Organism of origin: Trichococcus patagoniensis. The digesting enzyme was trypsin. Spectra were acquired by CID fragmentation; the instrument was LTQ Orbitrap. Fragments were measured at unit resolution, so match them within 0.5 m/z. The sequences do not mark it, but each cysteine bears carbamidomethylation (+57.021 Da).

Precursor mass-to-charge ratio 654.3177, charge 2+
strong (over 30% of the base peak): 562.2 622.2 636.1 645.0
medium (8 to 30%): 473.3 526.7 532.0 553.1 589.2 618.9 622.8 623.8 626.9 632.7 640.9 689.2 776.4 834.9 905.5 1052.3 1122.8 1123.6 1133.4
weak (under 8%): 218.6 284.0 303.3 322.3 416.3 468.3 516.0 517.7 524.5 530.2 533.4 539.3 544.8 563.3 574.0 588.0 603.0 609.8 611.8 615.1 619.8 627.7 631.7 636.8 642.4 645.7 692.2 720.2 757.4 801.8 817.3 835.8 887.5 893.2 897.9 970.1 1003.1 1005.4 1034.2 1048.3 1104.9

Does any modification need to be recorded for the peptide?
Yes, list oxidation on M4.

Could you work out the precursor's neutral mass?
1306.621 Da, found by subtracting 1.00728 from the m/z and multiplying the difference by 2.

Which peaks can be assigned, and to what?
303.3 y2+, 416.3 y3+, 473.3 y4+, 526.7 y9++, 532.0 b5+, 562.2 y10++, 588.0 y5+, 618.9 y11++, 645.0 precursor-H2O++, 689.2 y6+, 692.2 a7+, 720.2 b7+, 776.4 y7+, 817.3 b8-H2O+, 905.5 y8+, 1005.4 b10+, 1052.3 y9+, 1123.6 y10+, 1133.4 b11+

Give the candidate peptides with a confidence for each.
AIAM(+15.99)ESTDGLQR
Estimated confidence: near certain
Alternative assignments: -

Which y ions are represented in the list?
y2, y3, y4, y5, y6, y7, y8, y9, y10 and y11.

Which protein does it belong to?
ATP synthase subunit beta (atpD, A0A2T5IN88), residues 63 to 74.